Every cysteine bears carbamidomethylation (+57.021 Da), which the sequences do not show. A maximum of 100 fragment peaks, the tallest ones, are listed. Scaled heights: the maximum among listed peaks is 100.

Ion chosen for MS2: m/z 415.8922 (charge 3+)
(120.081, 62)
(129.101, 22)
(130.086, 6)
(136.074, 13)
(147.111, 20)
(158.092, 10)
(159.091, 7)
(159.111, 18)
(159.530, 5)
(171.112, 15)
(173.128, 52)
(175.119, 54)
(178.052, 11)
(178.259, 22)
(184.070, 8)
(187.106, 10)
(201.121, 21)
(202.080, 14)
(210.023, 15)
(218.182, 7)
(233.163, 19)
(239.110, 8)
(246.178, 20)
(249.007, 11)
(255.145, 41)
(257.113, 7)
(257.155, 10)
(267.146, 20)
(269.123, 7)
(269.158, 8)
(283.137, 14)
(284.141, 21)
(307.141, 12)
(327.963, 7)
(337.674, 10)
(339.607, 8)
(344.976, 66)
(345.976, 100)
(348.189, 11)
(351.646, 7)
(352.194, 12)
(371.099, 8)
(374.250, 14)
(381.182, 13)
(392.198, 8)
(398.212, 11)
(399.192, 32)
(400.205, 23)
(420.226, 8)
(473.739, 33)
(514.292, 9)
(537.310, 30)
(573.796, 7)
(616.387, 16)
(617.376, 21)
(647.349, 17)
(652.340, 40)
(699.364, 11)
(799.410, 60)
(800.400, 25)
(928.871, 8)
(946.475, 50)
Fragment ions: 175.119 (y1), 374.250 (y3), 537.310 (y4), 269.158 (y4++), 652.340 (y5), 799.410 (y6), 400.205 (y6++), 946.475 (y7), 473.739 (y7++), 573.796 (y9++), 187.106 (b2), 158.092 (y1-NH3), 159.111 (a2), 348.189 (internal-SIF), 120.081 (Imm-F), 136.074 (Imm-Y)
Interpretation: VSIFFDYAKR [99%]
Calculated monoisotopic mass: 1244.6554 Da
Error: -0.5 ppm
Matched intensity: 35%
Bond coverage: 8 of 9
Neutral mass: 1244.655 Da
Order not fixed by the main ion series: A8-K9

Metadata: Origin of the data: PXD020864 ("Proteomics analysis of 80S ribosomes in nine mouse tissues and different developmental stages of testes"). The material is from Mus musculus. Sample conditions: material: kidney; time: adult; extract: 80S ribosome (monosome) proteins. Proteins were subjected to digestion with trypsin. The fragmentation method was HCD, and the measurements were made on Orbitrap Fusion Lumos.